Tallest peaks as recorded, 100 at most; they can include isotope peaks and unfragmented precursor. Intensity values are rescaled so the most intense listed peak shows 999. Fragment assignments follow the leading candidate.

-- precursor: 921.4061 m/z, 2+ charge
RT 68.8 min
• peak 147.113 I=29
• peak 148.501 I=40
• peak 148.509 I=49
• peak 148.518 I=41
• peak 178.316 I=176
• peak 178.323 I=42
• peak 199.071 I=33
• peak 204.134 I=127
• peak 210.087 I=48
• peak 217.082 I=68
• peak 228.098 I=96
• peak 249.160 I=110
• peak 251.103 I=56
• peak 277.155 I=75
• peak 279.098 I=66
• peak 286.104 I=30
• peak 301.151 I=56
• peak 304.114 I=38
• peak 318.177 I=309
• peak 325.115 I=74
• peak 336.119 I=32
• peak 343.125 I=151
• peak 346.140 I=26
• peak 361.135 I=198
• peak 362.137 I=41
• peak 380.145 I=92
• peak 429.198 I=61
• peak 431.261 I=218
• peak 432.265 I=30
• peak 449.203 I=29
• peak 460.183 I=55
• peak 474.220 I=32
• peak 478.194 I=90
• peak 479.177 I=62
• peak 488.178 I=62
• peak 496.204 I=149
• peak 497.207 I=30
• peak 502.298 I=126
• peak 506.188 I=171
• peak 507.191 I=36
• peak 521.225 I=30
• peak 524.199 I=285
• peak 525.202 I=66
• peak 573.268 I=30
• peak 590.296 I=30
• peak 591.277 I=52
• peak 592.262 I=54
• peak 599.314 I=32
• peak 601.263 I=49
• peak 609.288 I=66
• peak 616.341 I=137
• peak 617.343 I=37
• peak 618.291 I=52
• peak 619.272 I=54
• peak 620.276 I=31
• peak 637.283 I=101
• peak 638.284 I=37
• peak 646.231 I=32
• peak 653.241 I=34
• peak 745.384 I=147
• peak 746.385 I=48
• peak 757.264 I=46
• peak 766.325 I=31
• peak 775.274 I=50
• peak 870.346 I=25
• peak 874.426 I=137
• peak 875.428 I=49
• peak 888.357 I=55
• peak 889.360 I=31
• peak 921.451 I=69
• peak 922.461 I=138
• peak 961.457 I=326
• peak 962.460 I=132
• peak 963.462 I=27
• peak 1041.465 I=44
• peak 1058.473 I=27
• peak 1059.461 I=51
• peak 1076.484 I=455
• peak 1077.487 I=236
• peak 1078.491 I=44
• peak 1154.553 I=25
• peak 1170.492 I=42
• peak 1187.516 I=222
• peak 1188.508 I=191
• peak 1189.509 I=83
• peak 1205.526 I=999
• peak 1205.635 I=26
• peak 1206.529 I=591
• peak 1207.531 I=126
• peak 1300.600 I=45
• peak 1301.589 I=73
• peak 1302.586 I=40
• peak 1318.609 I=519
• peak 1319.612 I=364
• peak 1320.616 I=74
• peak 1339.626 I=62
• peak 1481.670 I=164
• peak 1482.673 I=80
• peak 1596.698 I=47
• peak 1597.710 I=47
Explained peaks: y1 at 147.113 | y2 at 204.134 | y3 at 318.177 | y4 at 431.261 | y5 at 502.298 | y6 at 616.341 | y7 at 745.384 | y8 at 874.426 | y9 at 961.457 | y10 at 1076.484 | y11 at 1205.526 | y12 at 1318.609 | y13 at 1481.670 | y14 at 1596.698 | b4 at 361.135 | b5 at 524.199 | b6 at 637.283 | b7 at 766.325 | y3-NH3 at 301.151 | y6-NH3 at 599.314 | y10-H2O at 1058.473 | y10-NH3 at 1059.461 | y11-H2O at 1187.516 | y12-H2O at 1300.600 | y12-NH3 at 1301.589 | b3-H2O at 228.098 | b4-H2O at 343.125 | b5-H2O at 506.188 | b6-H2O at 619.272 | a5 at 496.204 | a6 at 609.288 | int TD-H2O at 199.071 | int TD at 217.082 | int YI-CO at 249.160 | int DY-CO at 251.103 | int YI at 277.155 | int DY at 279.098 | int STD-H2O at 286.104 | int STD at 304.114 | int TDY-H2O at 362.137 | int TDY at 380.145 | int DYIE at 521.225 | y4 isotope at 432.265 | a5 isotope at 497.207 | b5-H2O isotope at 507.191 | b5 isotope at 525.202 | y6 isotope at 617.343 | b6-H2O isotope at 620.276 | b6 isotope at 638.284 | y7 isotope at 746.385 | y8 isotope at 875.428 | y9 isotope at 962.460 | y9 2nd isotope at 963.462 | y10 isotope at 1077.487 | y10 2nd isotope at 1078.491 | y11 isotope at 1206.529 | y11 2nd isotope at 1207.531 | y12-NH3 isotope at 1302.586 | y12 isotope at 1319.612 | y12 2nd isotope at 1320.616 | y13 isotope at 1482.673 | y14 isotope at 1597.710
Matches: {"GSTDYIEDSEENALNGK": "very strong"}
Molecular formula: C75H116N20O34; Monoisotopic mass: 1840.7963 Da; Explained intensity: 80%; Backbone bonds with an ion: 14 of 16; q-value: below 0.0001; Precursor neutral mass: 1840.798 Da; Residues the ladder does not order: G1-T3

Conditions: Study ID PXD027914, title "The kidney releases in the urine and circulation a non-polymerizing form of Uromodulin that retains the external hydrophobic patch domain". Sample conditions: organism: Homo sapiens; method: Orbitrap Fusion Lumos, trypsin digest, EThcD. Enzyme: trypsin. Dissociation method: HCD.